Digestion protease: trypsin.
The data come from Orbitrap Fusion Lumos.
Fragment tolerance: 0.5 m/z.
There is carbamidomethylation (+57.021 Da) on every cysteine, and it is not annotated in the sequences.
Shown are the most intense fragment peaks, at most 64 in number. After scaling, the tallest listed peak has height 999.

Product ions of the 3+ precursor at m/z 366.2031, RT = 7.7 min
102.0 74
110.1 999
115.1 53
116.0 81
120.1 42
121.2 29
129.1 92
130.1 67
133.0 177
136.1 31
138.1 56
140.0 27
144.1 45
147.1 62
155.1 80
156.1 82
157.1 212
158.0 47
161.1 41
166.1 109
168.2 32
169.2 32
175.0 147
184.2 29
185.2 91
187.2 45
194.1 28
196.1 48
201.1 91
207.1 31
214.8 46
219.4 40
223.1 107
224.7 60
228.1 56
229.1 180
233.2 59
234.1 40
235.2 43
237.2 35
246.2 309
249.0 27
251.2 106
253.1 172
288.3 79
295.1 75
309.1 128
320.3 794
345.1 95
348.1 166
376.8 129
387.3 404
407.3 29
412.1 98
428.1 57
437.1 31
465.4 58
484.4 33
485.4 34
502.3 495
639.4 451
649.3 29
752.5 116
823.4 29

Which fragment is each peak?
175.0 -> y1 +R, 288.3 -> y2 +I, 387.3 -> y3 +V, 502.3 -> y4 +D, 639.4 -> y5 +H, 320.3 -> y5^2, 752.5 -> y6 +I, 376.8 -> y6^2, 823.4 -> y7 +A, 412.1 -> y7^2, 345.1 -> b3 +CLA, 157.1 -> y1-H2O, 133.0 -> a1, 246.2 -> a2, 110.1 -> H immonium

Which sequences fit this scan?
#1 CLAIHDVIR, probability 0.99

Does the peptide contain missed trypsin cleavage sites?
None present.

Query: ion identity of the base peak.
For m/z 110.1, the assignment is H immonium: the immonium ion of histidine.